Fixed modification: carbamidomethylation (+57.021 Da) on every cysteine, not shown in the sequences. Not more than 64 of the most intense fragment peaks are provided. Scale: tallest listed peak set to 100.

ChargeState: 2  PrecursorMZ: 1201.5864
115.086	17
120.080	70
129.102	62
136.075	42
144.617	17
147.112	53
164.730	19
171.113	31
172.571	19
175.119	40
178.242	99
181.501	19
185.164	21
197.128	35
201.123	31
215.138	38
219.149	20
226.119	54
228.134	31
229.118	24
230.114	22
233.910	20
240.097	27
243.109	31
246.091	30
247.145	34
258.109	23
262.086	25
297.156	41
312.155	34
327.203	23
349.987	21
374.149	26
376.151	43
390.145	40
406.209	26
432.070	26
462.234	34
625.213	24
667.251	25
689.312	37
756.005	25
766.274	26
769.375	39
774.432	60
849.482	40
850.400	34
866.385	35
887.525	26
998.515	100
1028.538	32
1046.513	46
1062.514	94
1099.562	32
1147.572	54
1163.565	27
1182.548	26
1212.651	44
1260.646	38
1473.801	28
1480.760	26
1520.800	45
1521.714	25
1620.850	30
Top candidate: M[+15.9949]NQYETVFILTPVLSDEQMK
Probability correct: 0.90
Runners-up: -
Modifications: oxidation on M1 | Monoisotopic mass: 2401.1545 Da | Intensity explained: 33% | Residues whose order the peaks leave open: M1-N2, Y4-V7, F8-I9, P12-V13, L14-E17, Q18-M19
Fragment annotation:
115.086	17 ?
120.080	70 Imm-F
129.102	62 y1-H2O
136.075	42 Imm-Y
144.617	17 ?
147.112	53 y1
164.730	19 ?
171.113	31 ?
172.571	19 ?
175.119	40 ?
178.242	99 ?
181.501	19 ?
185.164	21 ?
197.128	35 ?
201.123	31 ?
215.138	38 ?
219.149	20 ?
226.119	54 ?
228.134	31 ?
229.118	24 ?
230.114	22 ?
233.910	20 ?
240.097	27 ?
243.109	31 ?
246.091	30 ?
247.145	34 ?
258.109	23 ?
262.086	25 b2
297.156	41 ?
312.155	34 ?
327.203	23 ?
349.987	21 ?
374.149	26 ?
376.151	43 ?
390.145	40 b3
406.209	26 y3
432.070	26 ?
462.234	34 ?
625.213	24 ?
667.251	25 ?
689.312	37 ?
756.005	25 ?
766.274	26 b6-NH3
769.375	39 ?
774.432	60 ?
849.482	40 ?
850.400	34 y7
866.385	35 ?
887.525	26 ?
998.515	100 y17-NH3++
1028.538	32 ?
1046.513	46 y9
1062.514	94 y18-NH3++
1099.562	32 ?
1147.572	54 y10
1163.565	27 ?
1182.548	26 ?
1212.651	44 ?
1260.646	38 y11
1473.801	28 ?
1480.760	26 ?
1520.800	45 y13
1521.714	25 ?
1620.850	30 ?

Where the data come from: organism=Prevotella intermedia ATCC 25611 = DSM 20706. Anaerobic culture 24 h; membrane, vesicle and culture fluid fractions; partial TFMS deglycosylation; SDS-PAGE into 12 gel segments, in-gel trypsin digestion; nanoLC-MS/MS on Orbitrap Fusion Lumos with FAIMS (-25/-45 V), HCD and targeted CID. The sample: strain: ATCC 25611; medium: brain-heart infusion and tryptic soy broth with hemin, vitamin K and cysteine; time: 24 h growth. Enzyme: trypsin. The measurements were made on Orbitrap Fusion Lumos.